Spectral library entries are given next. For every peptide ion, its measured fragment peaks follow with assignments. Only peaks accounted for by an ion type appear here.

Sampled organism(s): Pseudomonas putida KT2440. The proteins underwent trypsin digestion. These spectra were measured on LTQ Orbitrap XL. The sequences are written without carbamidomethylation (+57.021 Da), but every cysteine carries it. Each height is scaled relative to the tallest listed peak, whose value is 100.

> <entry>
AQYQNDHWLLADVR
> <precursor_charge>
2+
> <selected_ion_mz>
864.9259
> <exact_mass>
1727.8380
175.119 (12%) <y1>, 200.103 (17%) <b2>
274.187 (100%) <y2>, 573.340 (5%) <y5>
686.423 (5%) <y6>, 765.378 (14%) <y12(2+)>
856.420 (2%) <precursor-NH3(2+)>, 872.510 (8%) <y7>
1009.553 (6%) <y8>, 1043.442 (2%) <b8>
1238.634 (8%) <y10>, 1455.667 (21%) <b12>
1529.758 (2%) <y12>
Probability correct: 99%